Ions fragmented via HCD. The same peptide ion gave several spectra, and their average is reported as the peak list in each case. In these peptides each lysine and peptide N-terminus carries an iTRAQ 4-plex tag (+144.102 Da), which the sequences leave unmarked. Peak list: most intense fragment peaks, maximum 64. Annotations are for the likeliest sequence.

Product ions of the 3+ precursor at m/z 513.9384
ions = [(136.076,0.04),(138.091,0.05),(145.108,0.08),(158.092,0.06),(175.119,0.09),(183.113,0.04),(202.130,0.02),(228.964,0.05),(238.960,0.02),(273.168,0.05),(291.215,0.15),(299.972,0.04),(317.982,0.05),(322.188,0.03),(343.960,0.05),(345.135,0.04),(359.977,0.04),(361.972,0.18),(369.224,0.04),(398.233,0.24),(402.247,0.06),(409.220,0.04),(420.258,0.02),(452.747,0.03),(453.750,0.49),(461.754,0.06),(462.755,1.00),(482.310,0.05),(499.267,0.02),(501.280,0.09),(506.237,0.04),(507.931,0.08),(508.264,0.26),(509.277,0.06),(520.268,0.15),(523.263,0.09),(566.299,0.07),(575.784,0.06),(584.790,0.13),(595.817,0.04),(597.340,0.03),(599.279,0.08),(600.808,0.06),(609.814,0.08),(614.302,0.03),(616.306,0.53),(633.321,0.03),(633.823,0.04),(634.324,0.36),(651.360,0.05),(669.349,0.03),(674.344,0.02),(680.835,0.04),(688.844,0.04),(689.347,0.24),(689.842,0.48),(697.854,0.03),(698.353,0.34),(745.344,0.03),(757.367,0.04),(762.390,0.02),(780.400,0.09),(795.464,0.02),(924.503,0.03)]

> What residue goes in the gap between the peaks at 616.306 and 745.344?
The peaks are 129.038 apart, matching glutamate (E) with residue mass 129.043.

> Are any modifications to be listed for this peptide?
No modification to report.

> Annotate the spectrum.
y(1) +R = 175.119 | y(2) +F = 322.188 | y(3) +S = 409.220 | y(4) +N = 523.263 | y(5) +K = 795.464 | y(5) 2+ = 398.233 | y(6) +E = 924.503 | y(6) 2+ = 462.755 | y(7) 2+ +D = 520.268 | y(8) 2+ +E = 584.790 | y(9) 2+ +V = 634.324 | b(1) +Q = 273.168 | b(3) +VE = 501.280 | b(4) +D = 616.306 | b(5) +E = 745.344 | b(6) 2+ +K = 509.277 | b(7) 2+ +N = 566.299 | b(8) 2+ +S = 609.814 | y(1)-NH3 = 158.092 | y(4)-NH3 = 506.237 | y(6)-H2O 2+ = 453.750 | y(8)-H2O 2+ = 575.784 | b(4)-NH3 = 599.279 | b(8)-H2O 2+ = 600.808 | b(9)-H2O 2+ = 674.344 | precursor-H2O 3+ = 507.931 | precursor-NH3 3+ = 508.264 | internal EK = 402.247 | intact tag = 145.108

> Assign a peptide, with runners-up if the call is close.
- QVEDEKNSFR (0.99)

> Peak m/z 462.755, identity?
m/z 462.755 corresponds to y(6) 2+, i.e. the last 6 residues (EKNSFR), charge 2+.